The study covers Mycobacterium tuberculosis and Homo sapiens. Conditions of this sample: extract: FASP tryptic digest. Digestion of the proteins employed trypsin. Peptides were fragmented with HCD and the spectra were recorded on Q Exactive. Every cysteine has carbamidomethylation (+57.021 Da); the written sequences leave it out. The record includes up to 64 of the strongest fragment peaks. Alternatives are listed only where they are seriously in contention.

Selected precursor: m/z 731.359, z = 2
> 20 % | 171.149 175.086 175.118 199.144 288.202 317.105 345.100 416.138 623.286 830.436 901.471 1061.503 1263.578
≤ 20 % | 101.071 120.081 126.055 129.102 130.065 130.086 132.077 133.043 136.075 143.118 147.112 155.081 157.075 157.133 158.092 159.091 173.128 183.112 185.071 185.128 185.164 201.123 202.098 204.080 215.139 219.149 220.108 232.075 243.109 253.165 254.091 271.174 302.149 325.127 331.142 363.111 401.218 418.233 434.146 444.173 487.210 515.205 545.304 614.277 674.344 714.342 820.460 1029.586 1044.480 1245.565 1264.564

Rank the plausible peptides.
* VVW[+15.9949]CAVGEQELR, 90%

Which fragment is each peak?
101.071 (Imm-Q), 133.043 (Imm-C(cam)), 158.092 (y1-NH3), 159.091 (Imm-W), 171.149 (a2), 175.118 (y1), 199.144 (b2), 204.080 (int CA-CO), 232.075 (int CA), 271.174 (y2-NH3), 288.202 (y2), 302.149 (int VW[+15.9949]), 331.142 (int CAV), 363.111 (int W[+15.9949]C), 401.218 (b3), 434.146 (int W[+15.9949]CA), 444.173 (int GEQE), 545.304 (y4), 614.277 (b5-H2O), 623.286 (y10-H2O++), 674.344 (y5), 714.342 (y6-NH3), 830.436 (y7), 901.471 (y8), 1044.480 (y9-NH3), 1061.503 (y9), 1245.565 (y10-H2O), 1263.578 (y10)

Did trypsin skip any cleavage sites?
Count: 0.

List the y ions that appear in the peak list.
y1, y2, y4, y5, y7, y8, y9 and y10.